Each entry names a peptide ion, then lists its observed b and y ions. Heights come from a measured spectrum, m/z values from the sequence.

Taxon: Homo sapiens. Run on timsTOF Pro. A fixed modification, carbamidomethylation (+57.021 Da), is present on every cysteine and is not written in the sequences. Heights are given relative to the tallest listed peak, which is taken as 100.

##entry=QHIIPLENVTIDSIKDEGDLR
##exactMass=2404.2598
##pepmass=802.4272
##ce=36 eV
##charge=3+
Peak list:
{288.203, 52} [y(2)] {379.209, 51} [b(3)] {492.293, 43} [b(4)] {589.294, 22} [y(5)] {589.346, 26} [b(5)] {681.349, 51} [y(12)²⁺] {687.375, 36} [b(12)²⁺] {702.430, 29} [b(6)] {704.321, 35} [y(6)] {730.883, 34} [y(13)²⁺]
{787.905, 31} [y(14)²⁺] {832.416, 7} [y(7)] {945.500, 23} [y(8)] {945.515, 24} [b(8)] {957.494, 100} [y(17)²⁺] {1014.036, 28} [y(18)²⁺] {1032.532, 28} [y(9)] {1044.584, 29} [b(9)] {1070.578, 21} [y(19)²⁺] {1145.631, 35} [b(10)]
{1147.559, 4} [y(10)] {1361.691, 25} [y(12)] {1460.759, 24} [y(13)] {1574.802, 16} [y(14)]
//

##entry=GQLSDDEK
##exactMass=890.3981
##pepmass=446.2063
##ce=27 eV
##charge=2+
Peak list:
{276.155, 31} [y(2)] {386.203, 31} [b(4)] {391.182, 16} [y(3)] {506.209, 24} [y(4)] {593.241, 45} [y(5)] {706.325, 100} [y(6)]
//

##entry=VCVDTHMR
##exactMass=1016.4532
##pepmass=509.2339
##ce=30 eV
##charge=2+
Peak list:
{443.218, 50} [y(3)] {544.266, 73} [y(4)] {659.293, 100} [y(5)] {712.308, 18} [b(6)] {758.361, 82} [y(6)] {918.392, 88} [y(7)]
//

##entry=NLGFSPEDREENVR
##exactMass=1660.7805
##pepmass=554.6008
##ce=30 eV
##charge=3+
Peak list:
{228.134, 100} [b(2)] {401.712, 86} [y(6)²⁺] {573.265, 65} [b(10)²⁺] {615.789, 67} [y(10)²⁺] {646.315, 65} [y(5)] {689.323, 50} [y(11)²⁺] {694.807, 59} [b(12)²⁺] {717.834, 60} [y(12)²⁺] {774.376, 83} [y(13)²⁺] {860.378, 51} [b(8)]
//